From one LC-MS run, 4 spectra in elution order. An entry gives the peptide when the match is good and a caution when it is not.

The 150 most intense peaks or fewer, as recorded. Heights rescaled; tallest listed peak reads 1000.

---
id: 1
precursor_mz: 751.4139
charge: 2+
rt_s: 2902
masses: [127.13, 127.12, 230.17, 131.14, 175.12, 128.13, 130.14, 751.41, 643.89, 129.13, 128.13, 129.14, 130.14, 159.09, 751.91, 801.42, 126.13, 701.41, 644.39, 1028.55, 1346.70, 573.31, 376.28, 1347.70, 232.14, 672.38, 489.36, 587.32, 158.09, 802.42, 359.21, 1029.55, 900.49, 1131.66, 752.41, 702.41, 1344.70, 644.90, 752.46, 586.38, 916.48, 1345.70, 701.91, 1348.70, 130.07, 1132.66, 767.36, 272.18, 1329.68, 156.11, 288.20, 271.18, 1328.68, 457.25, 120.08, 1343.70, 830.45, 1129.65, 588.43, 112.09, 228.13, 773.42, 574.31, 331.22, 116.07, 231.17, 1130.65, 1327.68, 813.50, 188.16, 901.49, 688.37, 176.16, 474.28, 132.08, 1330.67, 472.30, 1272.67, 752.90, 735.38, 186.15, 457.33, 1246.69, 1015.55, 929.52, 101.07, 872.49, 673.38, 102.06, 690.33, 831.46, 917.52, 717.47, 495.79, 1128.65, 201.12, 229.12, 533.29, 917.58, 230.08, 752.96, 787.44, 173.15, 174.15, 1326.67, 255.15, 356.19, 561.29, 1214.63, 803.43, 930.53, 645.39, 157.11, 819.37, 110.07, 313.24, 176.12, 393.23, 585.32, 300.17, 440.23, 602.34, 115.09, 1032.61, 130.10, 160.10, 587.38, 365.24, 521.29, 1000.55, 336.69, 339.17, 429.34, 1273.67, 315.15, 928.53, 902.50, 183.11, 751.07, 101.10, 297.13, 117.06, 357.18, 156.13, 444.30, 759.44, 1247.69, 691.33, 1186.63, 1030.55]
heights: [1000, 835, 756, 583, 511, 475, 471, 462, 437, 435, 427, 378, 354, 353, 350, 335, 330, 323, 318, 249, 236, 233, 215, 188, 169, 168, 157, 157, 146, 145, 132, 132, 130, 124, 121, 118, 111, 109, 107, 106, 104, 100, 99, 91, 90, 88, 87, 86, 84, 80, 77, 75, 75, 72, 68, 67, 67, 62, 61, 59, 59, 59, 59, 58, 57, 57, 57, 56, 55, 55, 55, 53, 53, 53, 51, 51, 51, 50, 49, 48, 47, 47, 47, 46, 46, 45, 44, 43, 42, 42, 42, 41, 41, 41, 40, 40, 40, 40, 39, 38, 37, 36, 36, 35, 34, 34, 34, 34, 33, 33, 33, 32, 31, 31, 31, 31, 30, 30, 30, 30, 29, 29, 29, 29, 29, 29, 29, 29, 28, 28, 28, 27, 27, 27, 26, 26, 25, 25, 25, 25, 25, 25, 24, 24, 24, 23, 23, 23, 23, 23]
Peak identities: imm. Q (101.07), imm. E (102.06), imm. R-NH3 (112.09), reporter (126.13), reporter (127.12), reporter (127.13), reporter (128.13), reporter (128.13), reporter (129.13), reporter (129.14), reporter (130.14), reporter (130.14), reporter (131.14), y1-H2O (157.11), y1-NH3 (158.09), imm. W (159.09), imm. W M+1 (160.10), y1 (175.12), y1 M+1 (176.12), intact tag (230.17), intact tag M+1 (231.17), y2-NH3 (271.18), y2 (288.20), internal EVQ-H2O (339.17), internal EVQ (357.18), y3-NH3 (457.25), y3 (474.28), b2 (573.31), b2 M+1 (574.31), y4-NH3 (585.32), y4 (602.34), b3 (672.38), b3 M+1 (673.38), y5 (701.41), y5 M+1 (702.41), p 2+ (751.41), p 2+ M+1 (751.91), p 2+ M+2 (752.41), a4 (773.42), b4 (801.42), b4 M+1 (802.42), b4 M+2 (803.43), y6 (830.45), y6 M+1 (831.46), a5 (872.49), b5 (900.49), b5 M+1 (901.49), b5 M+2 (902.50), y7 (929.52), y7 M+1 (930.53), a6 (1000.55), b6 (1028.55), b6 M+1 (1029.55), b6 M+2 (1030.55), a7 (1186.63), b7 (1214.63)
Best match: (+229.16)-DK(+100.02)VEVQWLR
ID confidence: fairly confident
Close rivals: -
Monoisotopic mass: 1500.8139 Da
Backbone bonds with an ion: 7 of 8
Taxon: Mus musculus

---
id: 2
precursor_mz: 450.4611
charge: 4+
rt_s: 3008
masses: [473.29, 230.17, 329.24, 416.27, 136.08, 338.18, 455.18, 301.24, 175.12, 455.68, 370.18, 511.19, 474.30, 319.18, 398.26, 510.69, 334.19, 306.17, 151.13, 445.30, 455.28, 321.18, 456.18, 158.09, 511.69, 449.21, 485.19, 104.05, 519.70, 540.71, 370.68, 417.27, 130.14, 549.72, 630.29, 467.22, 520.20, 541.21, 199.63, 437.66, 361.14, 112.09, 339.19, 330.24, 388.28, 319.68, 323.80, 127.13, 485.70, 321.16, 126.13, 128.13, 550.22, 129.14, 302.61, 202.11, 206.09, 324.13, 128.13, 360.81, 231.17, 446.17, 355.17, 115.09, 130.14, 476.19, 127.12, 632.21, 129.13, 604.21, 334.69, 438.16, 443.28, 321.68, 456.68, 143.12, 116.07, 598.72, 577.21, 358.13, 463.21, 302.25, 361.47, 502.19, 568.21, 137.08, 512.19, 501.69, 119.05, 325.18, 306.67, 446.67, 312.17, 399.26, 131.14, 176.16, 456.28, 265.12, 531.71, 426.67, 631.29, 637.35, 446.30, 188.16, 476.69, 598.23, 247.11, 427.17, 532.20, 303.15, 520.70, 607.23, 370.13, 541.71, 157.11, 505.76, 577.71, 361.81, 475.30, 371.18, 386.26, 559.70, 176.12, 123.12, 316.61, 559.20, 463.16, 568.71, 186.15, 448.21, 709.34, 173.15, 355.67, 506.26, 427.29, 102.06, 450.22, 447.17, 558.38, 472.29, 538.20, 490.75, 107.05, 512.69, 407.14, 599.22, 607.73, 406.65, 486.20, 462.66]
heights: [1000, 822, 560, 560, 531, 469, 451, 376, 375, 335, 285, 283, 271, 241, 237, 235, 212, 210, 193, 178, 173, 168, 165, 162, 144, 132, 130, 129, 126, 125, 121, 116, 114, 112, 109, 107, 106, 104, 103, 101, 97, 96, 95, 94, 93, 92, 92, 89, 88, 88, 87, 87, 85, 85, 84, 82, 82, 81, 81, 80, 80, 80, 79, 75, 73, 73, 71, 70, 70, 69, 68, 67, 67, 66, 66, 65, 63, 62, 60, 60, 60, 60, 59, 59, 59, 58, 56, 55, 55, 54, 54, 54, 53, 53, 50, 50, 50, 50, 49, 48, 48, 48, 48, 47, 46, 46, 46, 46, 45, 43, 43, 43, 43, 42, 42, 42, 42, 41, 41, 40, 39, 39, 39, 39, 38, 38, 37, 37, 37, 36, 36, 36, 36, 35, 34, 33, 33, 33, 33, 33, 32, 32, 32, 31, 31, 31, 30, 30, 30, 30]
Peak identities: -
Best match: unidentified

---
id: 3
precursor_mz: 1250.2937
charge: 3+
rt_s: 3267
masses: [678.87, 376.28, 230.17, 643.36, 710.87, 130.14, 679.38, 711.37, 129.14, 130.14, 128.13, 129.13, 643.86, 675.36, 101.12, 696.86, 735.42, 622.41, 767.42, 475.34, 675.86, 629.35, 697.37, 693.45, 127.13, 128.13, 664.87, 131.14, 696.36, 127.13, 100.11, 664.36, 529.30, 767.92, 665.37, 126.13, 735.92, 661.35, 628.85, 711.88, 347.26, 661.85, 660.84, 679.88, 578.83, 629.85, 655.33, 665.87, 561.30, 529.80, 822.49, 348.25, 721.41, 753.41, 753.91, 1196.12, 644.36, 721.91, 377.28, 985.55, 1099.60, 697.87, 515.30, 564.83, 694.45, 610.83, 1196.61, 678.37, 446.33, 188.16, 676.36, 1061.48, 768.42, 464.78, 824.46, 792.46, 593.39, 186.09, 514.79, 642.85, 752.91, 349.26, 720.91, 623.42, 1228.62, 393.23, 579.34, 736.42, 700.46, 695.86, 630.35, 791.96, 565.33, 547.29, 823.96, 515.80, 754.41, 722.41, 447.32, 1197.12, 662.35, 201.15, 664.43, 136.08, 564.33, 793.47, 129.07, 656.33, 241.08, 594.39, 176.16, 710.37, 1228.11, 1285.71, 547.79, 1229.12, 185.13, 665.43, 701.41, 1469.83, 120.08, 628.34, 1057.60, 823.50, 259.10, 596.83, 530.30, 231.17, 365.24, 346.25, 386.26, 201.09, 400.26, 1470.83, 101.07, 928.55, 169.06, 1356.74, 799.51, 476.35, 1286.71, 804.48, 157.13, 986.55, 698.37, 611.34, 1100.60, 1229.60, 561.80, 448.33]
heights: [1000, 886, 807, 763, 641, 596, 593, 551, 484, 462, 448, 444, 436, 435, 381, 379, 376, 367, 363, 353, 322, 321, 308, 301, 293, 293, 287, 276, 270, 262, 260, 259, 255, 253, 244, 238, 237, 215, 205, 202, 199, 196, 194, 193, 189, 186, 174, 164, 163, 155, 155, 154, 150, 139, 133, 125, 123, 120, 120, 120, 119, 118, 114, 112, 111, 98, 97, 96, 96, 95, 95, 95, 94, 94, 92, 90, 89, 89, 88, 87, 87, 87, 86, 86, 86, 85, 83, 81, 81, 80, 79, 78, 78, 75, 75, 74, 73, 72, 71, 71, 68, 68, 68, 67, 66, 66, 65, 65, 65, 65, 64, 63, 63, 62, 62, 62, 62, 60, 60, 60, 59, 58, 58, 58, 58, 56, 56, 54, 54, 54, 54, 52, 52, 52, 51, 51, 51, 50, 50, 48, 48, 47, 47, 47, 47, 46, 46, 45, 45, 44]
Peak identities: imm. Q (101.07), imm. F (120.08), reporter (126.13), reporter (127.13), reporter (127.13), reporter (128.13), reporter (128.13), reporter (129.13), reporter (129.14), reporter (130.14), reporter (130.14), reporter (131.14), imm. Y (136.08), intact tag (230.17), intact tag M+1 (231.17), internal SNG (259.10), y1 (376.28), y1 M+1 (377.28), y2 (475.34), y2 M+1 (476.35), b5 2+ (561.30), b5 2+ M+1 (561.80), y3 (622.41), y3 M+1 (623.42), y4 (693.45), y4 M+1 (694.45), b8 2+ (696.86), b8 2+ M+1 (697.37), b8 2+ M+2 (697.87), b8 2+ M+3 (698.37), b3-CH4SO (799.51), y5-H2O (804.48), y5 (822.49), y5 M+1 (823.50), b4-CH4SO (928.55), y6 (985.55), y6 M+1 (986.55), b5-CH4SO (1057.60), y7 (1099.60), y7 M+1 (1100.60)
Best match: (+229.16)-M(+15.99)K(+229.16)EEEAEALLAGQEDSNGC(+57.02)INYEAFVK(+229.16)
ID confidence: tentative
Close rivals: -

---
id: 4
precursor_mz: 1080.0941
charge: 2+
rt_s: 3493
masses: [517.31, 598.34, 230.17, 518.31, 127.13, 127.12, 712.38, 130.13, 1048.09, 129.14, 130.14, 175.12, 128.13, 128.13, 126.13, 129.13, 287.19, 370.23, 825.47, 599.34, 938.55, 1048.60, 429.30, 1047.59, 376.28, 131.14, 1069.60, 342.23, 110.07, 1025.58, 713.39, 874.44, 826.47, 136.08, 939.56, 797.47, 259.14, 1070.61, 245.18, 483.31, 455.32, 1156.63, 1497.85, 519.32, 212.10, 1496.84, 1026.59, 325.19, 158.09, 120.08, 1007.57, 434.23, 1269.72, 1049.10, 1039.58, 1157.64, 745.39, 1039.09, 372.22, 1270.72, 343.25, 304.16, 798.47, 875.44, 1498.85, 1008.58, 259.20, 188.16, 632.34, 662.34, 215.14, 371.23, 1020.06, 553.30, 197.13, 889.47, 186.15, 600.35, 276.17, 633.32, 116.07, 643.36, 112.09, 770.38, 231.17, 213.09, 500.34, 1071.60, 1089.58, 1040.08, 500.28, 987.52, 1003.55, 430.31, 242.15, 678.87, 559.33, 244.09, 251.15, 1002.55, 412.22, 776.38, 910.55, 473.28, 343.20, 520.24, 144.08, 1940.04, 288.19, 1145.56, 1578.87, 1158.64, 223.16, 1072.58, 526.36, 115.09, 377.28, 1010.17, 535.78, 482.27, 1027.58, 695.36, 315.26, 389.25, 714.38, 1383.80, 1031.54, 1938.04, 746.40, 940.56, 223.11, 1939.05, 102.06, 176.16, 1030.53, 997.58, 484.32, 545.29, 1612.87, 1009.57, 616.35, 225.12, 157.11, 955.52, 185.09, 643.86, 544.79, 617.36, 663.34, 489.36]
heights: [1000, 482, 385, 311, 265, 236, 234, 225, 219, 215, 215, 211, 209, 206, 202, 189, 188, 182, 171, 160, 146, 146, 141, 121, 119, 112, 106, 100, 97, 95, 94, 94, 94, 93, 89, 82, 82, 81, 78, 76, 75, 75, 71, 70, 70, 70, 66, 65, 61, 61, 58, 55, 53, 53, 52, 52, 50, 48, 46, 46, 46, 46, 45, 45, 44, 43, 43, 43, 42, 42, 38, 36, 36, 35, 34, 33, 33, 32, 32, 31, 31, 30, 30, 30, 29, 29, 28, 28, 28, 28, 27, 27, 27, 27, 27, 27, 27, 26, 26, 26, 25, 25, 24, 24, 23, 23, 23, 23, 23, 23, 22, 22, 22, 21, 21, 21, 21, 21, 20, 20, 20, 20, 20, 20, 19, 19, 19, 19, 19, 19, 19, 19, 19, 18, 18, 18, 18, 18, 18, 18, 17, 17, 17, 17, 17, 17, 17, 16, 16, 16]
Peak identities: imm. R-NH3 (112.09), reporter (126.13), reporter (127.12), reporter (127.13), reporter (128.13), reporter (128.13), reporter (129.13), reporter (129.14), reporter (130.13), reporter (130.14), reporter (131.14), y1-H2O (157.11), y1-NH3 (158.09), y1 (175.12), intact tag (230.17), intact tag M+1 (231.17), internal GAL (242.15), internal DGA (244.09), y2-NH3 (259.14), a1 (259.20), y2 (276.17), b1 (287.19), b1 M+1 (288.19), internal PNL (325.19), internal GALT (343.20), b2-CH4SO (370.23), b2-CH4SO M+1 (371.23), y3-NH3 (372.22), y3 (389.25), internal LSPN (412.22), b2 (434.23), b3-CH4SO (483.31), b3-CH4SO M+1 (484.32), y5-NH3 (500.28), y5 (517.31), y5 M+1 (518.31), y5 M+2 (519.32), internal PNLID (553.30), b4-CH4SO (598.34), b4-CH4SO M+1 (599.34), b4-CH4SO M+2 (600.35), y6 (632.34), b4 (662.34), b4 M+1 (663.34), b5-CH4SO (712.38), b5-CH4SO M+1 (713.39), b5 (776.38), b6-CH4SO (825.47), b6-CH4SO M+1 (826.47), b6 (889.47), b7-CH4SO (938.55), b7-CH4SO M+1 (939.56), b7-CH4SO M+2 (940.56), y9-NH3 (955.52), b7 (1002.55), b7 M+1 (1003.55), b8-CH4SO (1025.58), b8-CH4SO M+1 (1026.59), b8-CH4SO M+2 (1027.58), p-CH4SO 2+ (1047.59), p-CH4SO 2+ M+1 (1048.09), p-CH4SO 2+ M+2 (1048.60), p-CH4SO 2+ M+3 (1049.10), y10 (1069.60), y10 M+1 (1070.61), b8 (1089.58), y11 (1156.63), y11 M+1 (1157.64), y11 M+2 (1158.64), y12 (1269.72), y12 M+1 (1270.72), y14 (1496.84), y14 M+1 (1497.85), y14 M+2 (1498.85)
Best match: (+229.16)-GM(+15.99)IDNLLSPNLIDGALTR with an M+1 precursor
ID confidence: confident
Close rivals: -
Monoisotopic mass: 2157.1666 Da
Backbone bonds with an ion: 12 of 17
Taxon: Mus musculus

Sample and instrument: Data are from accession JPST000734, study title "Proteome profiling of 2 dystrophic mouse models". The sample analysed here came from Mus musculus. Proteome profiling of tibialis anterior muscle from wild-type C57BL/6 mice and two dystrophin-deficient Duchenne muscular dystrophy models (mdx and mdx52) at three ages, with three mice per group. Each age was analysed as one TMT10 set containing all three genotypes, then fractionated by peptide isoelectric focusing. Recorded for this sample: strain: C57BL/6 background; material: tibialis anterior muscle; health: mixed: healthy and Duchenne muscular dystrophy models; time: 80 weeks of age; multiplexed genotypes: wild type, mdx, mdx52 (3 mice each); fraction: IEF fraction 24. The enzyme used for digestion was trypsin. Mass spectrometer Q Exactive, fragmentation HCD.